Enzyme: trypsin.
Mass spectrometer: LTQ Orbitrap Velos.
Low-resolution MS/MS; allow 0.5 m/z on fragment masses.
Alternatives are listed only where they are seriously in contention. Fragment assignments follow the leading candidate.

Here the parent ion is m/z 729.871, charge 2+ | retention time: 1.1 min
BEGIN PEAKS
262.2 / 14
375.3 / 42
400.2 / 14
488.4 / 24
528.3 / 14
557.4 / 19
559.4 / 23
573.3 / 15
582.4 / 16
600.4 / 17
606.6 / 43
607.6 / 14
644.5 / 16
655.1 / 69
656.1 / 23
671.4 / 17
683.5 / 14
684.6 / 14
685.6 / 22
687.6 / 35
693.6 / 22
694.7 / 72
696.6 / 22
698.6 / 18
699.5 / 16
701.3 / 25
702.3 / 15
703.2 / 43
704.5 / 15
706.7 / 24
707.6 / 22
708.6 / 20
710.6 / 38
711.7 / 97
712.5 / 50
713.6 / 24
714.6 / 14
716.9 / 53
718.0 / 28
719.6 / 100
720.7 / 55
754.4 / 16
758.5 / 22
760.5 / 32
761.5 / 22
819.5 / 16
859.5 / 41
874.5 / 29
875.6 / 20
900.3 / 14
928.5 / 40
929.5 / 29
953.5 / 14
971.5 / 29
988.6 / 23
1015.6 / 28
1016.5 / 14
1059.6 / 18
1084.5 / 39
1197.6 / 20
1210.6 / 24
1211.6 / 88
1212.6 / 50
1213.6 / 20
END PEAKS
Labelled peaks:
m/z 262.2: y2+ +SR
m/z 375.3: y3+ +I
m/z 488.4: y4+ +I
m/z 559.4: y5+ +A
m/z 687.6: y6+ +Q
m/z 758.5: y7+ +A
m/z 859.5: y8+ +T
m/z 988.6: y9+ +E
m/z 1059.6: y10+ +A
m/z 644.5: y12++ +LD
m/z 400.2: b3+ +[+42.0106]-ELD
m/z 600.4: b5+ +AE
m/z 701.3: b6+ +T
m/z 900.3: b8+ +AQ
m/z 971.5: b9+ +A
m/z 1084.5: b10+ +I
m/z 1197.6: b11+ +I
m/z 582.4: b5-H2O+
m/z 754.4: b7-H2O+
m/z 953.5: b9-H2O+
m/z 702.3: b6+ isotope
Suggested sequence: [+42.0106]-ELDAETAQAIISR
Estimated confidence: 0.85
PTMs: acetylation on the N-terminus | Molecular formula: C61H103N17O24 | Calculated mass: 1457.7362 Da | Order not fixed by the main ion series: L2-D3, S12-R13